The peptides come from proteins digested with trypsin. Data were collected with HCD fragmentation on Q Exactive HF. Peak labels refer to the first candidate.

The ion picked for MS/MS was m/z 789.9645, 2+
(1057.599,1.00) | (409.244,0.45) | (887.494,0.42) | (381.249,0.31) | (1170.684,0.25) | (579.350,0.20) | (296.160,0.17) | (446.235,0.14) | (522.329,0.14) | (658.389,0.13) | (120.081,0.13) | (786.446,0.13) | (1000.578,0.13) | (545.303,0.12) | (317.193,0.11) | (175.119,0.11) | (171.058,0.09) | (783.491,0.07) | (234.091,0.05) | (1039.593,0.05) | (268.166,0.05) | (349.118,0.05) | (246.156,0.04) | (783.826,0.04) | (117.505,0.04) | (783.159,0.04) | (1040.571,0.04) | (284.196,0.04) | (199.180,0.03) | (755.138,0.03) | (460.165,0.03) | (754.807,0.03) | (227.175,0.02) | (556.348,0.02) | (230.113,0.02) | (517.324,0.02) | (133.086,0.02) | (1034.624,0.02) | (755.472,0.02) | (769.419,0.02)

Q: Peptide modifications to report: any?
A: Yes, cyclisation to pyroglutamate on the N-terminus.

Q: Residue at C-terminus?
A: Arginine [R].

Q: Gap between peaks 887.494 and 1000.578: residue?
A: Gap: 113.084 | Match: leucine or isoleucine (L/I) | Residue mass: 113.084

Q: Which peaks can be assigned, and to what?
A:
175.12	y1 +R
246.16	y2 +A
317.19	y3 +A
446.24	y4 +E
545.30	y5 +V
658.39	y6 +L
786.45	y7 +Q
887.49	y8 +T
1000.58	y9 +L
1057.60	y10 +G
1170.68	y11 +L
296.16	b3 +[Gln->pyro-Glu]-QAL
409.24	b4 +L
522.33	b5 +L
579.35	b6 +G
1034.62	b10
769.42	y7-17
1039.59	y10-18
1040.57	y10-17
268.17	a3
381.25	a4
199.18	internal-LL-28
227.18	internal-LL
230.11	internal-TQ
284.20	internal-LLG

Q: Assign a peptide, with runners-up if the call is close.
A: [Gln->pyro-Glu]-QALLLGLTQLVEAAR
Est. probability: 99%